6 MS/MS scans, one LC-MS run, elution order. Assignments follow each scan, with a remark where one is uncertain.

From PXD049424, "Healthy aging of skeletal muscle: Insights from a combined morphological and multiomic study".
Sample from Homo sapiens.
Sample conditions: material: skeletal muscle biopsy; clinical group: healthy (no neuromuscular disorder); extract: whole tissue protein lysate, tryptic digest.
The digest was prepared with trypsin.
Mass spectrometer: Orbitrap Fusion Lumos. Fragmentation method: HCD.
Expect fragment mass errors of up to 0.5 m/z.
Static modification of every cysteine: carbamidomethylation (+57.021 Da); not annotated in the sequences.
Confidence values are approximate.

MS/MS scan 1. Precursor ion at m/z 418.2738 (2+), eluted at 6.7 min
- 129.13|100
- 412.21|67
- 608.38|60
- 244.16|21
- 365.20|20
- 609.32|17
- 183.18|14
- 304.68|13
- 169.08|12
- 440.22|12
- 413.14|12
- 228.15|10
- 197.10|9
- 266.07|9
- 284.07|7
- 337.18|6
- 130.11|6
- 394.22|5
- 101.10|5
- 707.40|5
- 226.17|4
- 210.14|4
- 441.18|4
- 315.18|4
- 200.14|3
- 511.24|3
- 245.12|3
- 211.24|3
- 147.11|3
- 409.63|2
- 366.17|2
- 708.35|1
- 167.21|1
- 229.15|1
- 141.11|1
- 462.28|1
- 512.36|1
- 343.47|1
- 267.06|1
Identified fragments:
ion	m/z
y(1)	147.11
y(2)	244.16
y(3)	315.18
y(4)	412.21
y(5)	511.24
y(6)	608.38
y(6)++	304.68
y(7)	707.40
b(2)	228.15
y(1)-H2O	129.13
y(2)-H2O	226.17
y(4)-H2O	394.22
b(2)-H2O	210.14
a(1)	101.10
a(2)	200.14
y(4) iso1	413.14
y(5) iso1	512.36
y(6) iso1	609.32
y(7) iso1	708.35
First choice: KVPVPAPK
Confidence: 80%
Next best: none found
Observed mass: 834.533 Da

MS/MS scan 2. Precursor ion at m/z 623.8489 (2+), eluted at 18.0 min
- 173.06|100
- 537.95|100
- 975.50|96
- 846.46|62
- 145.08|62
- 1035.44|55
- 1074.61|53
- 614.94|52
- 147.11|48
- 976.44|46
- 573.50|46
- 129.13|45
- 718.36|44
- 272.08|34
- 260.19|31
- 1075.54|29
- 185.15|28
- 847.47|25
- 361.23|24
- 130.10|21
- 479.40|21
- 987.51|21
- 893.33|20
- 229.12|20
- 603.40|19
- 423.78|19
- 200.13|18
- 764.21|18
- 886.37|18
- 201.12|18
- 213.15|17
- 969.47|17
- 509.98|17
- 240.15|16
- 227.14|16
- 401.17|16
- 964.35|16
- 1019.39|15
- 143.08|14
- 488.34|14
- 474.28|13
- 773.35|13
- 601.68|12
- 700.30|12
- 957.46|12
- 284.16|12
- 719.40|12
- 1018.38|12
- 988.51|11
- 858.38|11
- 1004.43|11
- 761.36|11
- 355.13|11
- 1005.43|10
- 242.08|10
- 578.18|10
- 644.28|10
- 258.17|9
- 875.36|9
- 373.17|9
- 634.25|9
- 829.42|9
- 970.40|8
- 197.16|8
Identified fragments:
ion	m/z
y(1)	147.11
y(2)	260.19
y(3)	361.23
y(4)	474.28
y(5)	603.40
y(6)	718.36
y(7)	846.46
y(7)++	423.78
y(8)	975.50
y(8)++	488.34
y(9)	1074.61
y(9)++	537.95
y(10)++	573.50
b(2)	173.06
b(3)	272.08
b(4)	401.17
b(6)	644.28
b(7)	773.35
b(8)	886.37
b(9)	987.51
y(1)-H2O	129.13
y(2)-H2O	242.08
y(7)-NH3	829.42
b(9)-H2O	969.47
a(2)	145.08
a(4)	373.17
prec-H2O++	614.94
y(6) iso1	719.40
y(7) iso1	847.47
b(9)-H2O iso1	970.40
y(8) iso1	976.44
b(9) iso1	988.51
y(9) iso1	1075.54
First choice: TAVEKDEITLK
Confidence: 99%
Next best: none found
Molecular formula: C54H95N13O20
Share of listed intensity explained: 70%
Backbone bonds with an ion: 10 of 10
Source protein: Titin (TTN, Q8WZ42)
Observed mass: 1245.683 Da

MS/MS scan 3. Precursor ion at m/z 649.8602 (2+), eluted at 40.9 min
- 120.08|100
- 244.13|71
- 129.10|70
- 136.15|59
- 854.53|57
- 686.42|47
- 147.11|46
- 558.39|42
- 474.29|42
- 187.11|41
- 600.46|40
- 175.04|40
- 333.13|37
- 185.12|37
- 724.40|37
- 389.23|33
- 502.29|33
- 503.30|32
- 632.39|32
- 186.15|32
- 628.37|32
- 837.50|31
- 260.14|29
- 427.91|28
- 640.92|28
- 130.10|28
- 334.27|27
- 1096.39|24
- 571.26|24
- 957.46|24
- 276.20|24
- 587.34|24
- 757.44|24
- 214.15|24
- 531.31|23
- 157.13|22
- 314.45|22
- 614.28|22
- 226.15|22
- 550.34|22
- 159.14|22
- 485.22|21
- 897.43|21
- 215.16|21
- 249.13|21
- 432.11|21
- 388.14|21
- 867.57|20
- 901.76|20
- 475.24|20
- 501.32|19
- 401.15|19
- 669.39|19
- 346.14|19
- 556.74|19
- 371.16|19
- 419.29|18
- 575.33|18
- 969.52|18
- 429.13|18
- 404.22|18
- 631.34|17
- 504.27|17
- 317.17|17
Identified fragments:
ion	m/z
y(1)	147.11
y(2)	244.13
y(4)	474.29
y(5)	587.34
y(6)	724.40
y(7)	837.50
y(7)++	419.29
y(9)++	556.74
y(10)++	600.46
b(2)	187.11
b(5)	575.33
y(1)-H2O	129.10
y(2)-H2O	226.15
a(2)	159.14
prec-H2O++	640.92
Imm-F	120.08
First choice: VSFQLHITEPK
Confidence: 99%
Next best: none found
Molecular formula: C60H95N15O17
Share of listed intensity explained: 33%
Backbone bonds with an ion: 8 of 10
Source protein: Obscurin (OBSCN, Q5VST9)
Observed mass: 1297.706 Da

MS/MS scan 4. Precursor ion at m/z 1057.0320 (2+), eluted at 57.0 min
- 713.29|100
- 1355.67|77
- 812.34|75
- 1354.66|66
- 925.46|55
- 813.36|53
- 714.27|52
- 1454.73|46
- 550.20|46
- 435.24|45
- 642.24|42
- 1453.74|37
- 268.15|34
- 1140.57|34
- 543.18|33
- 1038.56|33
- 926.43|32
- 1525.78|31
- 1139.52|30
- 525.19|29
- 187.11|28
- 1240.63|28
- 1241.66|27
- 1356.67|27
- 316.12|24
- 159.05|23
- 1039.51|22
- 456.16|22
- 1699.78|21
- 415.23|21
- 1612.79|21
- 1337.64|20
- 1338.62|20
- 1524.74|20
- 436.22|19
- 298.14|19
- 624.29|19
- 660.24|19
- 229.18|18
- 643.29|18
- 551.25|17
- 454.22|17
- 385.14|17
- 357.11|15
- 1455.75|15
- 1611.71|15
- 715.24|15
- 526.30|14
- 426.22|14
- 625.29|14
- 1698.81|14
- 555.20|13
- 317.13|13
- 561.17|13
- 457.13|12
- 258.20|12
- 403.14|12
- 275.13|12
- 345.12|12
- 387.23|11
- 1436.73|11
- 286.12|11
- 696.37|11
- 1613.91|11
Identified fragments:
ion	m/z
y(2)	275.13
y(3)	435.24
y(4)	550.20
y(5)	713.29
y(6)	812.34
y(7)	925.46
y(8)	1038.56
y(9)	1139.52
y(10)	1240.63
y(11)	1354.66
y(12)	1453.74
y(13)	1524.74
y(14)	1611.71
y(15)	1698.81
b(2)	187.11
b(3)	286.12
b(4)	415.23
b(7)	660.24
y(5)-NH3	696.37
y(11)-NH3	1337.64
y(12)-NH3	1436.73
b(3)-H2O	268.15
b(7)-H2O	642.24
a(2)	159.05
a(4)	387.23
a(3) or y(2)-NH3	258.20
y(4) iso1	551.25
b(7)-H2O iso1	643.29
y(5) iso1	714.27
y(7) iso1	926.43
y(8) iso1	1039.51
y(11)-NH3 iso1	1338.62
First choice: VSVESSAVNTTLIVYDCQK
Confidence: 99%
Next best: none found
Molecular formula: C90H149N23O33S
Share of listed intensity explained: 57%
Backbone bonds with an ion: 16 of 18
Source protein: Titin (TTN, Q8WZ42)
Observed mass: 2112.049 Da

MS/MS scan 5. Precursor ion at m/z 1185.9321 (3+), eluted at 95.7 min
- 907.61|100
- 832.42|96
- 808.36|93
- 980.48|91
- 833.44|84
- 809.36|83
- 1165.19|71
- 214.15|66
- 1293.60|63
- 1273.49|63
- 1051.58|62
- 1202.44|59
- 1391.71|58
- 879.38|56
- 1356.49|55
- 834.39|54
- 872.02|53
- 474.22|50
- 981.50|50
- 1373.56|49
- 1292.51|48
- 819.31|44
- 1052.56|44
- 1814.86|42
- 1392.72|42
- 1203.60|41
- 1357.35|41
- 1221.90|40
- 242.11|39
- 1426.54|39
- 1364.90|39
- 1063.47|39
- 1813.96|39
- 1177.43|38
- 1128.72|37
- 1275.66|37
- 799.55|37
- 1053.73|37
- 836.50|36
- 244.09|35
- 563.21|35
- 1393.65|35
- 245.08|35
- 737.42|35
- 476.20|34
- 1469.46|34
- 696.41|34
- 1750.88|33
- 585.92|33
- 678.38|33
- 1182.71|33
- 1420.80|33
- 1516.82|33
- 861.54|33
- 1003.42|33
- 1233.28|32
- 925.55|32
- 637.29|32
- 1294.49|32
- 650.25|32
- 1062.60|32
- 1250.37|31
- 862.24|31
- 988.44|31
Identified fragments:
ion	m/z
y(8)	988.44
y(16)	1813.96
y(16)++	907.61
b(2)	214.15
b(10)++	585.92
b(14)++	836.50
b(15)++	872.02
y(16) iso1	1814.86
First choice: VNVKNEEIDEMIKEAPGPINFTVFLTM(+15.99)FGEK
Confidence: 60%
Next best: none found
Observed mass: 3554.774 Da

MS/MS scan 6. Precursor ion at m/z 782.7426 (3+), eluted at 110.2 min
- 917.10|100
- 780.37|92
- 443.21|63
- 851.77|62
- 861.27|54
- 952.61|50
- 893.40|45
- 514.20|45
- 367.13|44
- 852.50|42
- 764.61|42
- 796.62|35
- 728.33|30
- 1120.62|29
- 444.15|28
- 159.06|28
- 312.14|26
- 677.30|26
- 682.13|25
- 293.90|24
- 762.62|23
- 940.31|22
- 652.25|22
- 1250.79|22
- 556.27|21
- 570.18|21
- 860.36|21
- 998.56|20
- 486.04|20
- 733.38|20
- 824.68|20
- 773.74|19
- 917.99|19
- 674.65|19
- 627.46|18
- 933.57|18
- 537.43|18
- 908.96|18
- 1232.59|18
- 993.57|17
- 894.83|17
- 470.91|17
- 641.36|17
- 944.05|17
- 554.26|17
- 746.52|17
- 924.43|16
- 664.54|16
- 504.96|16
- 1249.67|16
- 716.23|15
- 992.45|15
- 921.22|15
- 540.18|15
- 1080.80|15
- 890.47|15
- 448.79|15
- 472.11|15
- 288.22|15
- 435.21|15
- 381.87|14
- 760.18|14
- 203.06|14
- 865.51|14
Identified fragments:
ion	m/z
y(2)	288.22
y(5)	652.25
y(6)	780.37
y(7)	893.40
y(8)	992.45
y(9)	1120.62
y(10)	1249.67
y(13)++	796.62
y(14)++	860.36
y(15)++	917.10
y(16)++	952.61
b(3)	312.14
b(4)	443.21
b(5)	514.20
b(9)	998.56
y(10)-NH3	1232.59
First choice: (-17.03)-QSIMAIQNEVEKVIQSYNIR
Confidence: 99%
Next best: none found
Molecular formula: C102H168N28O33S
Share of listed intensity explained: 37%
Backbone bonds with an ion: 13 of 19
Source protein: Alpha-actinin-2 (ACTN2, P35609)
Observed mass: 2345.206 Da